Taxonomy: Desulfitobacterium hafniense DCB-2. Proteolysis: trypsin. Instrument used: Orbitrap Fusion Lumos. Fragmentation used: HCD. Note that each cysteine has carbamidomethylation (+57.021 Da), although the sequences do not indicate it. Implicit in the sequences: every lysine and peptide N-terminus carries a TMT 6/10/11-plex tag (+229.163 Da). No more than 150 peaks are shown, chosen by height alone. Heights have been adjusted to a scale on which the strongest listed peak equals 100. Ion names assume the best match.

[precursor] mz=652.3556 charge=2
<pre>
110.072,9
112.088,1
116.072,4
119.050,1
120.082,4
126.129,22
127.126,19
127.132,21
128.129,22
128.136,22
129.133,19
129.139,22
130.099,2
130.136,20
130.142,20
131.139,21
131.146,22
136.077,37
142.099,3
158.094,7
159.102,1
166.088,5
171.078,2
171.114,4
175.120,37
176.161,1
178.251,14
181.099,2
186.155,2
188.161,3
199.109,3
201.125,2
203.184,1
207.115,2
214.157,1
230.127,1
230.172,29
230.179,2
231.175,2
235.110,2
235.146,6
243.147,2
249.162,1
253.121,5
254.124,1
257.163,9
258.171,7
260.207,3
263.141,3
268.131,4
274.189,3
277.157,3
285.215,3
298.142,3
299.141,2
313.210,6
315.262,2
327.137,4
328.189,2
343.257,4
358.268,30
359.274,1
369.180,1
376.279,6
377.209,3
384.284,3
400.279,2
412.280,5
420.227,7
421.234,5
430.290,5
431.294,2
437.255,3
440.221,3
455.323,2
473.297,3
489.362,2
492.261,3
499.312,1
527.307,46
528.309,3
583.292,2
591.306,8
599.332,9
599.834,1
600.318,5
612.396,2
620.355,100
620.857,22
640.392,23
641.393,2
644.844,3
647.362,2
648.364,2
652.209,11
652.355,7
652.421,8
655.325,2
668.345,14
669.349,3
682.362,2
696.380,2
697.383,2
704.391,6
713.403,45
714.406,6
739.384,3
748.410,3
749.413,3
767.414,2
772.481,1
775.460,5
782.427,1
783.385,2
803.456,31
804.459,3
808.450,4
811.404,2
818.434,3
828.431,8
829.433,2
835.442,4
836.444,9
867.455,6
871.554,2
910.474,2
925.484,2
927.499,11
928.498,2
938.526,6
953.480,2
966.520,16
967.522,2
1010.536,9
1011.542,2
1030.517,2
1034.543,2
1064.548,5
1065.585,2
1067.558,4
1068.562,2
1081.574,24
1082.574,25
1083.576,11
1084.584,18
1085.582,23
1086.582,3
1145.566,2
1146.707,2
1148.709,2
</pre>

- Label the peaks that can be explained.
  y1 175.120; y2 274.189; y3 437.255; y4 600.318; y5 713.403; y6 828.431; y7 927.499; b1 377.209; b3 591.306; b4 704.391; b5 867.455; b6 1030.517; y1-NH3 158.094; y2-NH3 257.163; y3-NH3 420.227; y4-NH3 583.292; y5-NH3 696.380; y6-NH3 811.404; y7-NH3 910.474; b2-CH4SO 412.280; b3-CH4SO 527.307; b4-CH4SO 640.392; b5-CH4SO 803.456; b6-CH4SO 966.520; b7-CH4SO 1065.585; prec-CH4SO++ 620.355; prec++ 652.355; internal VDI 328.189; internal IYY 440.221; imm. R-NH3 112.088; imm. Y 136.077; whole tag 230.172; tag reporter 126.129; tag reporter 127.126; tag reporter 127.132; tag reporter 128.129; tag reporter 128.136; tag reporter 129.133; tag reporter 129.139; tag reporter 130.136; tag reporter 130.142; tag reporter 131.139; tag reporter 131.146; whole tag M+1 231.175; b3-CH4SO M+1 528.309; prec-CH4SO++ M+1 620.857; b4-CH4SO M+1 641.393; y5 M+1 714.406; b5-CH4SO M+1 804.459; y6 M+1 829.433; y7 M+1 928.498; b6-CH4SO M+1 967.522

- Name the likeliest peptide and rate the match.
  M(ox)VDIYYVR
Posterior probability: 99%